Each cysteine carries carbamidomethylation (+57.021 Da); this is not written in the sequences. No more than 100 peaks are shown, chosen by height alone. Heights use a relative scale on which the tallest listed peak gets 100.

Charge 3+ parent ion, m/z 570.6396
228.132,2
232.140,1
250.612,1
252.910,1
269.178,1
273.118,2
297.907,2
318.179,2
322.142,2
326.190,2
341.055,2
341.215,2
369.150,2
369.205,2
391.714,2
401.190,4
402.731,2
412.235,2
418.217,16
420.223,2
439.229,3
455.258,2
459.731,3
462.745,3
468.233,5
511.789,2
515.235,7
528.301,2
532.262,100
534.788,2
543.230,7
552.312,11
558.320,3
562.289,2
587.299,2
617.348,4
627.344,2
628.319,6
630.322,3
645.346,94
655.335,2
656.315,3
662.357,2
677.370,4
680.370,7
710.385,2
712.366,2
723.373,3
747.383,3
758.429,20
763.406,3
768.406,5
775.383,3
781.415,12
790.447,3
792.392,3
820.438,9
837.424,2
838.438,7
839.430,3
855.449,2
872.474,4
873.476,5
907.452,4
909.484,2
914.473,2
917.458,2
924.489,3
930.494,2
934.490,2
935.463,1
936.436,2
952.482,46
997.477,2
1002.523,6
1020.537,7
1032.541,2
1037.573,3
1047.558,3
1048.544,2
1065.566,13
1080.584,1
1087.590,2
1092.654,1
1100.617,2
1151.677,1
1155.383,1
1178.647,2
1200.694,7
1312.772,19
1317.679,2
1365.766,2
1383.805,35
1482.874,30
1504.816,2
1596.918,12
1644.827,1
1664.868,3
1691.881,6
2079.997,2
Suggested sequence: STLHLQTGNLLNWGR
Confidence: firm
Also possible: -
PTMs: none
Calculated mass: 1708.9009 Da
Mass error: -2.3 ppm
Explained intensity: 60%
Bonds covered: 11 of 14
Precursor neutral mass: 1708.897 Da
Termini: one end was not made by the enzyme
Marked peaks: 232.140: y(2) +GR | 418.217: y(3) +W | 532.262: y(4) +N | 645.346: y(5) +L | 758.429: y(6) +L | 872.474: y(7) +N | 439.229: b(4) | 552.312: b(5) +L | 680.370: b(6) +Q | 781.415: b(7) +T | 838.438: b(8) +G | 952.482: b(9) +N | 1065.566: b(10) +L | 1178.647: b(11) +L | 768.406: b(14)++ +NWG | 401.190: y(3)-NH3 | 515.235: y(4)-NH3 | 628.319: y(5)-NH3 | 855.449: y(7)-NH3 | 627.344: y(11)-H2O++ | 662.357: b(6)-H2O | 763.406: b(7)-H2O | 935.463: b(9)-NH3 | 468.233: b(9)-NH3++ | 1047.558: b(10)-H2O | 1048.544: b(10)-NH3 | 924.489: a(9) | 1037.573: a(10) | 228.132: internal-NL | 273.118: internal-TGN | 341.215: internal-NLL | 455.258: internal-NLLN

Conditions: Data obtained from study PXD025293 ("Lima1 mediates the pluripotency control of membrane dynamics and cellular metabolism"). Source organism: Mus musculus. Experimental condition: treatment: proximity-dependent biotinylation of Lima1 interactors; extract: anti-biotin antibody enrichment of biotinylated peptides. Digestion of the proteins employed trypsin. The data come from timsTOF Pro. Processing: isotope clusters collapsed and converted to charge 1; other peaks left as measured.